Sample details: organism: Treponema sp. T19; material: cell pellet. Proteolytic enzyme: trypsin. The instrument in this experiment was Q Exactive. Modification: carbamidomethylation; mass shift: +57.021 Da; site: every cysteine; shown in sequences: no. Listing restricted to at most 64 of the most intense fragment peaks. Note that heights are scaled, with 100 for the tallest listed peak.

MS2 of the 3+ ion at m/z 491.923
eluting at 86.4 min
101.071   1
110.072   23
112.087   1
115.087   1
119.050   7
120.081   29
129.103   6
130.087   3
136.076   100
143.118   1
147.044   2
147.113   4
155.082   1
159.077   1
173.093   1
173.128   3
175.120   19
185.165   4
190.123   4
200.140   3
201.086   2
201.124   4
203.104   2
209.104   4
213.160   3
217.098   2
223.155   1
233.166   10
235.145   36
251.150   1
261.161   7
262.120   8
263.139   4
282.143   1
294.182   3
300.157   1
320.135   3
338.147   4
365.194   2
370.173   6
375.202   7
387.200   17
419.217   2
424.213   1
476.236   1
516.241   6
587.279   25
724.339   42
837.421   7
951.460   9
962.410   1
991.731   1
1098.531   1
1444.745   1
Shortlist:
#1 YVLFNIHAEPDR 99%
Modified residues: none | Calculated mass: 1472.7412 Da | Intensity explained: 87% | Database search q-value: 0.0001 | Precursor neutral mass: 1472.747 Da
Matched peaks: 175.120 y(1), 387.200 y(3), 516.241 y(4), 587.279 y(5), 724.339 y(6), 837.421 y(7), 419.217 y(7)++, 951.460 y(8), 476.236 y(8)++, 1098.531 y(9), 263.139 b(2), 370.173 y(3)-NH3, 235.145 a(2), 173.093 internal-AE-CO, 185.165 internal-VL-CO, 201.086 internal-AE, 209.104 internal-HA, 213.160 internal-VL, 223.155 internal-IH-CO, 233.166 internal-LF-CO, 251.150 internal-IH, 261.161 internal-LF, 262.120 internal-FN, 320.135 internal-HAE-H2O, 338.147 internal-HAE, 365.194 internal-NIH, 375.202 internal-LFN, 110.072 imm(H), 112.087 imm(R-NH3), 120.081 imm(F), 136.076 imm(Y)